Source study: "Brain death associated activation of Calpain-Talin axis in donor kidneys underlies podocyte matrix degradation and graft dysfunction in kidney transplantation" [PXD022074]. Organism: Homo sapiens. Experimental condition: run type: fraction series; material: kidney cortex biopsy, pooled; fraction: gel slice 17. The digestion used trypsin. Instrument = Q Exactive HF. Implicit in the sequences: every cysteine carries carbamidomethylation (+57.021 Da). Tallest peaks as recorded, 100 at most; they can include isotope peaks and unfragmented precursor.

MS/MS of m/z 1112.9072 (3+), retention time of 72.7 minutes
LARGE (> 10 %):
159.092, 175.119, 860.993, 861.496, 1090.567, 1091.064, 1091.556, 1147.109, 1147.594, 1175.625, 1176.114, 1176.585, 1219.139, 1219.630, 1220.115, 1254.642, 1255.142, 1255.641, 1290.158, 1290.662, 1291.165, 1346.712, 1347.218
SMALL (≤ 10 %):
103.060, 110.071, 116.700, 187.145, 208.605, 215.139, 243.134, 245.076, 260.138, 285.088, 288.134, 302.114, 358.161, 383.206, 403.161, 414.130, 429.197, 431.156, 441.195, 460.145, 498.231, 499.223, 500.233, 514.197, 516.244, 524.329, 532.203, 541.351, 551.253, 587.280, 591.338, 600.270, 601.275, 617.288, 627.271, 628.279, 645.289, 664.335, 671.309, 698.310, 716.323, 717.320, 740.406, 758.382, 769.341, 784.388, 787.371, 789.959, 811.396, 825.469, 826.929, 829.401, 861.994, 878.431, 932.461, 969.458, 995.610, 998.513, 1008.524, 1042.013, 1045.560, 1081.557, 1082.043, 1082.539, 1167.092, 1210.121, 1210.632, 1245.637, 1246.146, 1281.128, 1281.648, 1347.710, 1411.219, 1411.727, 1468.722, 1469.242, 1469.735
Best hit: ITWDELAASGLPSCDAAVNLAGENILNPLRR
Certainty: secure
Modifications: only the fixed ones
Matched intensity: 80%
Bond coverage: 19 of 30
Residues whose order the peaks leave open: I1-T2, C14-D15, V18-A21, G22-E23, N24-N27, P28-R30
Labelled peaks: 175.119 -> y1, 541.351 -> y4, 995.610 -> y8, 591.338 -> y10²⁺, 789.959 -> y14²⁺, 825.469 -> y15²⁺, 860.993 -> y16²⁺, 998.513 -> y18²⁺, 1090.567 -> y20²⁺, 1147.109 -> y21²⁺, 1175.625 -> y22²⁺, 1219.139 -> y23²⁺, 1290.158 -> y25²⁺, 1346.712 -> y26²⁺, 1411.219 -> y27²⁺, 1468.722 -> y28²⁺, 215.139 -> b2, 516.244 -> b4, 645.289 -> b5, 758.382 -> b6, 829.401 -> b7, 1254.642 -> b12, 524.329 -> y4-NH3, 1081.557 -> y20-H2O²⁺, 1082.043 -> y20-NH3²⁺, 1167.092 -> y22-NH3²⁺, 1210.121 -> y23-H2O²⁺, 1245.637 -> y24-H2O²⁺, 1246.146 -> y24-NH3²⁺, 1281.648 -> y25-NH3²⁺, 383.206 -> b3-H2O, 498.231 -> b4-H2O, 627.271 -> b5-H2O, 811.396 -> b7-H2O, 969.458 -> b9-H2O, 187.145 -> a2, 617.288 -> a5, 243.134 -> int EL, 245.076 -> int DE, 260.138 -> int TW-CO, 288.134 -> int TW, 302.114 -> int WD, 358.161 -> int DEL, 403.161 -> int TWD, 429.197 -> int DELA, 431.156 -> int WDE, 532.203 -> int TWDE, 159.092 -> imm. W, 628.279 -> b5-H2O isotope, 861.496 -> y16²⁺ isotope, 861.994 -> y16²⁺ 2nd isotope, 1082.539 -> y20-NH3²⁺ isotope, 1091.064 -> y20²⁺ isotope, 1210.632 -> y23-H2O²⁺ isotope, 1219.630 -> y23²⁺ isotope, 1255.641 -> b12 isotope, 1290.662 -> y25²⁺ isotope, 1291.165 -> y25²⁺ 2nd isotope, 1347.218 -> y26²⁺ isotope, 1347.710 -> y26²⁺ 2nd isotope, 1411.727 -> y27²⁺ isotope